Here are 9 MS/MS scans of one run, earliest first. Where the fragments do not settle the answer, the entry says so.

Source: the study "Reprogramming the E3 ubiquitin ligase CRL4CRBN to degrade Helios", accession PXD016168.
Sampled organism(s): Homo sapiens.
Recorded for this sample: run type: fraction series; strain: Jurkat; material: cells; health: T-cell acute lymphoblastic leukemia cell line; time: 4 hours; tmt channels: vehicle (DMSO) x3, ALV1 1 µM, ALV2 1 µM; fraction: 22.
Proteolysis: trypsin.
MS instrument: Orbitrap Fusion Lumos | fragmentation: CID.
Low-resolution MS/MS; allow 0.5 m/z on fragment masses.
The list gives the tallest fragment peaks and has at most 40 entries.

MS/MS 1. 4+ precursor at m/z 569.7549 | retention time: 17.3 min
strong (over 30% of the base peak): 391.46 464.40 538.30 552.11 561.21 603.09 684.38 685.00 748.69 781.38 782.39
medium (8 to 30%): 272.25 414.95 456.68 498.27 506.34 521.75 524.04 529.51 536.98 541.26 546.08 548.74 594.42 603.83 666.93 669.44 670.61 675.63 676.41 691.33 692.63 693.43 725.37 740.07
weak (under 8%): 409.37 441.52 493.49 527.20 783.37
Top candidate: [TMT6plex]-DGSSN[Deamidated]HVYNYQPC[Carbamidomethyl]DHPR [probable]; alternatively [TMT6plex]-DGSSNHVYN[Deamidated]YQPC[Carbamidomethyl]DHPR [unlikely]
PTMs: a TMT 6/10/11-plex tag on the N-terminus, deamidation on N5 and carbamidomethylation on C13 | Formula: C93[13C]4H139N28[15N]O33S
Ion assignments, taking the likeliest candidate: 272.25 is y(2) | 409.37 is y(3) | 414.95 is b(6)(2+) | 464.40 is b(7)(2+) | 506.34 is y(4)-H2O | 529.51 is y(12)(3+) | 536.98 is y(8)(2+) or b(8)-H2O(2+) | 546.08 is b(8)(2+) | 603.09 is b(9)(2+) | 675.63 is y(10)(2+) or b(10)-H2O(2+) | 684.38 is y(5) or b(10)(2+) | 691.33 is b(5) | 748.69 is b(11)(2+) | 781.38 is y(6) | 782.39 is y(6) M+1

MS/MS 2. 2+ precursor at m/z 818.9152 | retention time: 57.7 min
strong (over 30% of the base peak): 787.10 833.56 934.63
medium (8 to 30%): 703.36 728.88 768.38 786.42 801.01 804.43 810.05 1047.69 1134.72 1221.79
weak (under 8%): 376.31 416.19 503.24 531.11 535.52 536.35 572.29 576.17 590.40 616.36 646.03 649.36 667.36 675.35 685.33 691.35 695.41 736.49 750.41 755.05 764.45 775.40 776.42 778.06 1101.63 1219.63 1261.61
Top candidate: SPAC[Carbamidomethyl]SSLTPSLC[Carbamidomethyl]K[TMT6plex] [confident]
PTMs: carbamidomethylation on C4, carbamidomethylation on C12 and a TMT 6/10/11-plex tag on K13 | Formula: C65[13C]4H118N17[15N]O23S2
Ion assignments: 376.31 is y(1) | 416.19 is b(4) | 503.24 is b(5) | 536.35 is y(2) | 572.29 is b(6)-H2O | 590.40 is b(6) | 649.36 is y(3) | 675.35 is a(7) | 685.33 is b(7)-H2O | 691.35 is y(10)(2+) | 703.36 is b(7) | 736.49 is y(4) | 786.42 is b(8)-H2O | 804.43 is b(8) | 810.05 is precursor-H2O(2+) | 833.56 is y(5) | 934.63 is y(6) | 1047.69 is y(7) | 1101.63 is b(11) | 1134.72 is y(8) | 1221.79 is y(9) | 1261.61 is b(12)

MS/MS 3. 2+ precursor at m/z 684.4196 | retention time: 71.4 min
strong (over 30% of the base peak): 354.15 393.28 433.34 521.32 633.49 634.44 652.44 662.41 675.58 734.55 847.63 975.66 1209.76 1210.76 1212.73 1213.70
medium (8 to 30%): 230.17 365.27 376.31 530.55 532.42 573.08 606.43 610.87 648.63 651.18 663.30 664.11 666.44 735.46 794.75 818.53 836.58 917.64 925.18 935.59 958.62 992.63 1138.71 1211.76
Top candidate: [TMT6plex]-YQLTTVGK[TMT6plex] [confident]
PTMs: a TMT 6/10/11-plex tag on the N-terminus and a TMT 6/10/11-plex tag on K8 | Formula: C57[13C]8H108N12[15N]2O17
Ion assignments: 365.27 is a(1) | 376.31 is y(1) | 393.28 is b(1) | 433.34 is y(2) | 521.32 is b(2) | 532.42 is y(3) | 606.43 is a(3) | 633.49 is y(4) | 634.44 is b(3) | 675.58 is precursor-H2O(2+) | 734.55 is y(5) | 818.53 is b(5)-H2O | 836.58 is b(5) | 847.63 is y(6) | 917.64 is b(6)-H2O | 935.59 is b(6) | 958.62 is y(7)-NH3 | 975.66 is y(7) | 992.63 is b(7)

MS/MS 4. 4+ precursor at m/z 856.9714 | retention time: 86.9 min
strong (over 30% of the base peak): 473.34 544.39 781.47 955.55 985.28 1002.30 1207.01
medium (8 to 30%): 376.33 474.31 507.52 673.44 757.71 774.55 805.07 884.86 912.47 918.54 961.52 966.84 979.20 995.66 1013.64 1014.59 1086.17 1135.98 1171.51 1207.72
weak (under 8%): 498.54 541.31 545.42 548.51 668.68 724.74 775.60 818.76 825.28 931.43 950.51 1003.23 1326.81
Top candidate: [TMT6plex]-ALQRPSAAAPQAEN[Deamidated]GPAAAPAVAAPAATEAPK[TMT6plex] [likely]; alternatively [TMT6plex]-ALQRPSAAAPQ[Deamidated]AENGPAAAPAVAAPAATEAPK[TMT6plex] [unlikely]
Ion assignments, taking the likeliest candidate: 376.33 is y(1) | 473.34 is y(2) | 474.31 is y(2) M+1 | 507.52 is y(8)(2+) | 544.39 is y(3) | 545.42 is y(3) M+1 | 548.51 is b(9)(2+) | 673.44 is y(4) | 774.55 is y(5) | 775.60 is y(5) M+1 | 931.43 is b(17)(2+) | 966.84 is b(18)(2+) | 995.66 is y(8)-H2O | 1002.30 is b(19)(2+) | 1013.64 is y(8) | 1014.59 is y(8) M+1 | 1086.17 is b(21)(2+) | 1135.98 is b(22)(2+) | 1171.51 is b(23)(2+) | 1207.01 is b(24)(2+)

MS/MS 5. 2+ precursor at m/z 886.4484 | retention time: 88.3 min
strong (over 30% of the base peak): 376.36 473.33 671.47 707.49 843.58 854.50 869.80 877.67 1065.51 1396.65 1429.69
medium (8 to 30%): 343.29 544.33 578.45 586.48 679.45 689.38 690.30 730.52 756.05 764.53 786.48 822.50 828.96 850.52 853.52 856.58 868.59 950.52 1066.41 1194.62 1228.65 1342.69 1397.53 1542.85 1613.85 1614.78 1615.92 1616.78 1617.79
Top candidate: [TMT6plex]-ISNYGWDQ[Deamidated]SDK[TMT6plex] [probable]
PTMs: a TMT 6/10/11-plex tag on the N-terminus, deamidation on Q8 and a TMT 6/10/11-plex tag on K11 | Formula: C73[13C]8H120N16[15N]2O26
Ion assignments: 343.29 is b(1) | 376.36 is y(1) | 473.33 is y(2)-H2O | 544.33 is b(3) | 578.45 is y(3) | 679.45 is a(4) | 689.38 is b(4)-H2O or y(4)-H2O | 690.30 is b(4)-NH3 or y(4)-NH3 | 707.49 is y(4) or b(4) | 764.53 is b(5) | 822.50 is y(5) | 877.67 is precursor-H2O(2+) | 950.52 is b(6) | 1065.51 is y(7) | 1066.41 is y(7) M+1 | 1194.62 is b(8) | 1228.65 is y(8) | 1342.69 is y(9) | 1396.65 is b(10) | 1397.53 is b(10) M+1 | 1429.69 is y(10)

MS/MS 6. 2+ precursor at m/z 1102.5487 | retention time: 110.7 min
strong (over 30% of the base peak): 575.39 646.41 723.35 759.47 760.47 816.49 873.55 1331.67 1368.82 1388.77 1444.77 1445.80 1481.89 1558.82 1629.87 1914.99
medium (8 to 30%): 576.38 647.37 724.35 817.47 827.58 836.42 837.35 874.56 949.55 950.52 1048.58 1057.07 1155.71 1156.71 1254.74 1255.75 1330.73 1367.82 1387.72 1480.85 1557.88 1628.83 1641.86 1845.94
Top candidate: [TMT6plex]-ESEALGGPGQVLIC[Carbamidomethyl]ASDDR at M+1 [probable]
PTMs: a TMT 6/10/11-plex tag on the N-terminus and carbamidomethylation on C14 | Formula: C88[13C]4H152N25[15N]O34S
Ion assignments: 575.39 is b(3) | 576.38 is b(3) M+1 | 646.41 is b(4) | 647.37 is b(4) M+1 | 723.35 is y(6) | 724.35 is y(6) M+1 | 759.47 is b(5) | 760.47 is b(5) M+1 | 816.49 is b(6) | 817.47 is b(6) M+1 | 836.42 is y(7) | 873.55 is b(7) | 874.56 is b(7) M+1 | 949.55 is y(8) | 1048.58 is y(9) | 1155.71 is b(10) | 1254.74 is b(11) | 1330.73 is y(12) | 1367.82 is b(12) | 1387.72 is y(13) | 1444.77 is y(14) | 1480.85 is b(13) | 1557.88 is y(15) | 1628.83 is y(16)

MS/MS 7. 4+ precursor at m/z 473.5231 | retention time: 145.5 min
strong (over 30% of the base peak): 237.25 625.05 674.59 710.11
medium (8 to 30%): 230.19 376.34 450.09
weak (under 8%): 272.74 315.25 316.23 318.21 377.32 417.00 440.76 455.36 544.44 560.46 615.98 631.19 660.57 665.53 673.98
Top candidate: [TMT6plex]-AYYHLLEQ[Deamidated]VAPK[TMT6plex] [likely]
Ion assignments: 237.25 is y(2)(2+) | 272.74 is y(3)(2+) | 376.34 is y(1) | 377.32 is y(1) M+1 | 455.36 is y(2)-H2O | 625.05 is b(8)(2+) | 665.53 is b(9)-H2O(2+) | 674.59 is b(9)(2+) | 710.11 is b(10)(2+)

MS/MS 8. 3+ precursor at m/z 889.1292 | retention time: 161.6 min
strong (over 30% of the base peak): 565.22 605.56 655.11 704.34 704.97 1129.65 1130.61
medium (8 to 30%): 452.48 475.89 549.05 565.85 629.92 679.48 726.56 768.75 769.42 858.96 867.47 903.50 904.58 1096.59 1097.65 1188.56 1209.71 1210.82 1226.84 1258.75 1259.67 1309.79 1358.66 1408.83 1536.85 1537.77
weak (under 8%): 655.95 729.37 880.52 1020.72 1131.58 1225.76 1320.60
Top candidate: [TMT6plex]-YMEDVTQIVVEPEPTAEEK[TMT6plex] [confident]
PTMs: a TMT 6/10/11-plex tag on the N-terminus and a TMT 6/10/11-plex tag on K19 | Formula: C112[13C]8H191N23[15N]2O40S
Ion assignments: 452.48 is y(6)(2+) | 549.05 is b(7)(2+) | 565.22 is y(8)(2+) | 605.56 is b(8)(2+) | 629.92 is y(9)(2+) | 655.11 is b(9)(2+) | 679.48 is y(10)(2+) | 704.34 is b(10)(2+) | 729.37 is y(11)(2+) | 867.47 is b(5) | 903.50 is y(6) | 1096.59 is b(7) | 1097.65 is b(7) M+1 | 1129.65 is y(8) | 1130.61 is y(8) M+1 | 1209.71 is b(8) | 1258.75 is y(9) | 1259.67 is y(9) M+1 | 1536.85 is b(11)

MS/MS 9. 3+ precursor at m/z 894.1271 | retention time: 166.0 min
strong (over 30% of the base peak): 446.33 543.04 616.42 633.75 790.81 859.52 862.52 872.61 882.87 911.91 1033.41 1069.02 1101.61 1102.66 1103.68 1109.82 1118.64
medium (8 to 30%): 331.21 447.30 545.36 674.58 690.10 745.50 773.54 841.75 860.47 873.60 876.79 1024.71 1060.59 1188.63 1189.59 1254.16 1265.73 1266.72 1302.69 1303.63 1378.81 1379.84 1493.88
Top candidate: [TMT6plex]-LTETVVTEYLNSGNANEAVN[Deamidated]GVR [probable]
PTMs: a TMT 6/10/11-plex tag on the N-terminus and deamidation on N20 | Formula: C111[13C]4H187N30[15N]O42
Ion assignments: 331.21 is y(3) | 446.33 is y(4) | 447.30 is y(4) M+1 | 545.36 is y(5) | 616.42 is y(6) | 674.58 is b(4) | 690.10 is b(10)(2+) | 745.50 is y(7) | 773.54 is b(5) | 790.81 is b(12)(2+) | 859.52 is y(8) | 860.47 is y(8) M+1 | 872.61 is b(6) | 873.60 is b(6) M+1 | 911.91 is b(15)(2+) | 1033.41 is b(17)(2+) | 1069.02 is b(18)(2+) | 1101.61 is y(11) | 1102.66 is b(8) | 1103.68 is b(8) M+1 | 1188.63 is y(12) | 1189.59 is y(12) M+1 | 1265.73 is b(9) | 1266.72 is b(9) M+1 | 1302.69 is y(13) | 1303.63 is y(13) M+1 | 1378.81 is b(10) | 1379.84 is b(10) M+1